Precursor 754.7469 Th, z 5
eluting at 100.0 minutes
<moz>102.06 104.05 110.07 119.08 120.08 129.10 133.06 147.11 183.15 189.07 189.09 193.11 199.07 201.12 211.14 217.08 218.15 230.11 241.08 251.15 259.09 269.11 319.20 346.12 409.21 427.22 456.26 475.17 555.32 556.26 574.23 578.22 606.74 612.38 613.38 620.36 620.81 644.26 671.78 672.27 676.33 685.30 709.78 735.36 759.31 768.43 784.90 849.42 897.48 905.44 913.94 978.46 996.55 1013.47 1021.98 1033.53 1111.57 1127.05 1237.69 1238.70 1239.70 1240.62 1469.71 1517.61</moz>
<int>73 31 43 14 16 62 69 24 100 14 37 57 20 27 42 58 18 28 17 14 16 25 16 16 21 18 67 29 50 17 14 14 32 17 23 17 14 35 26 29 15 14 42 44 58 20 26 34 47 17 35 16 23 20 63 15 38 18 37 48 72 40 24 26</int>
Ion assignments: 183.15 [internal PI-CO], 102.06 [imm E], 456.26 [y4], 1021.98 [y18²⁺], 129.10 [y1-H2O], 217.08 [internal SE], 759.31 [b11²⁺], 555.32 [y5], 897.48 [y8], 735.36 [y13²⁺], 110.07 [imm H], 211.14 [internal PI], 709.78 [b10²⁺], 1240.62 [y11], 1111.57 [y10], 189.09 [internal SE-CO], 913.94 [y16²⁺], 644.26 [b9²⁺], 849.42 [y15²⁺], 606.74 [b8-H2O²⁺], 104.05 [imm M], 475.17 [internal SEEE], 230.11 [internal TQ], 201.12 [y2-NH3], 784.90 [y14²⁺], 1517.61 [b11], 1469.71 [y13], 147.11 [y1], 996.55 [y9], 1013.47 [y18-NH3²⁺], 768.43 [y7], 199.07 [internal SE-H2O], 218.15 [y2], 1127.05 [y20²⁺], 241.08 [internal EE-H2O], 556.26 [internal PISEE], 346.12 [internal SEE], 978.46 [y17²⁺], 259.09 [internal EE], 319.20 [y3], 676.33 [y12-NH3²⁺], 189.07 [internal GM], 620.81 [y11²⁺], 685.30 [internal PISEEE], 251.15 [b2]
Peptide call: HISC(gsh)QNEIGMVPISEEEVTQEDVENVVHTAK, probability 0.80
Observed mass: 3768.698 Da

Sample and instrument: Conditions of this sample: material: cell-free expression reaction (PURE system); time: 16 h at 37 °C; extract: tryptic digest. Digestion of the proteins employed trypsin. The instrument was Q Exactive.